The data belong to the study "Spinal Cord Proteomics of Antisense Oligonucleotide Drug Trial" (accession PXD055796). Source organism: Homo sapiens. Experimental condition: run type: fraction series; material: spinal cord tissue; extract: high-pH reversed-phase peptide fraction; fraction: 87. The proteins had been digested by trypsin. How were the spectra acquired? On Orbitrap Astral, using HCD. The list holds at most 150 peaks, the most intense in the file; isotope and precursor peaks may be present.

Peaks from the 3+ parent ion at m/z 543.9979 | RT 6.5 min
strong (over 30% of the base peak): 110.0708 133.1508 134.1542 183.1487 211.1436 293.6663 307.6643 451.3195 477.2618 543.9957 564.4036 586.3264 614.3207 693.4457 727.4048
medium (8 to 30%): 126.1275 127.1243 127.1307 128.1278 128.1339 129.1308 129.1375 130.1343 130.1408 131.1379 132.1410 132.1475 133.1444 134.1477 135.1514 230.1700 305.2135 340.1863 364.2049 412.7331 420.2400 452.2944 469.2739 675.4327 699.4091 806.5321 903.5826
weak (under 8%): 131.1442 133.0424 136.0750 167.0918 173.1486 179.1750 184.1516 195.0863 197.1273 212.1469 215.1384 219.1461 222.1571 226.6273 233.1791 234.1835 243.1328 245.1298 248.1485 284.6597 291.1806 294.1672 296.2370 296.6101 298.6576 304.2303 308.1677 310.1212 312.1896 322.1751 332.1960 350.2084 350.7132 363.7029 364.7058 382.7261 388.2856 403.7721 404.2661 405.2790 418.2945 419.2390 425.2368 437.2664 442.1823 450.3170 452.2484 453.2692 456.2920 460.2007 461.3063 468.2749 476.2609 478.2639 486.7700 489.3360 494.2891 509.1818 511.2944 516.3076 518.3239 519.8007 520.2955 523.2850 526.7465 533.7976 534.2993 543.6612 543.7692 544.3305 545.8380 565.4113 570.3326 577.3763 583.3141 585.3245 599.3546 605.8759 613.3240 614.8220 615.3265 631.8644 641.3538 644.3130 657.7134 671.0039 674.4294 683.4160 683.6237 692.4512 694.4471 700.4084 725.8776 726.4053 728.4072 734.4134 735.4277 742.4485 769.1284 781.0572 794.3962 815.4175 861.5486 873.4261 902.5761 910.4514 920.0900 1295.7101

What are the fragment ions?
451.32 [y1]; 564.40 [y2]; 693.45 [y3]; 806.53 [y4]; 403.77 [y4(2+)]; 903.58 [y5]; 452.29 [y5(2+)]; 605.88 [y8(2+)]; 420.24 [b1]; 477.26 [b2]; 614.32 [b3]; 307.66 [b3(2+)]; 727.40 [b4]; 364.20 [b4(2+)]; 412.73 [b5(2+)]; 469.27 [b6(2+)]; 533.80 [b7(2+)]; 675.43 [y3-H2O]; 298.66 [b3-H2O(2+)]; 586.33 [a3]; 699.41 [a4]; 544.00 [precursor(3+)]; 167.09 [internal GH-CO]; 183.15 [internal LP-CO]; 195.09 [internal GH]; 211.14 [internal LP]; 215.14 [internal IE-CO]; 243.13 [internal IE]; 322.18 [internal PIE-H2O]; 340.19 [internal PIE]; 453.27 [internal LPIE]; 110.07 [H immonium]; 305.21 [whole tag]; 126.13 [tag reporter]; 127.12 [tag reporter]; 127.13 [tag reporter]; 128.13 [tag reporter]; 128.13 [tag reporter]; 129.13 [tag reporter]; 129.14 [tag reporter]; 130.13 [tag reporter]; 130.14 [tag reporter]; 131.14 [tag reporter]; 131.14 [tag reporter]; 132.14 [tag reporter]; 132.15 [tag reporter]; 133.14 [tag reporter]; 133.15 [tag reporter]; 134.15 [tag reporter]; 134.15 [tag reporter]; 135.15 [tag reporter]; 184.15 [internal LP-CO iso1]; 212.15 [internal LP iso1]; 308.17 [b3(2+) iso1]; 364.71 [b4(2+) iso1]; 478.26 [b2 iso1]; 534.30 [b7(2+) iso1]; 544.33 [precursor(3+) iso1]; 565.41 [y2 iso1]; 615.33 [b3 iso1]; 694.45 [y3 iso1]; 700.41 [a4 iso1]; 728.41 [b4 iso1]

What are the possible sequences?
[TMTpro]-DGHLPIEIK[TMTpro] (99%)

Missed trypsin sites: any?
None were missed.

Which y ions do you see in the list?
y1, y2, y3, y4, y5 and y8.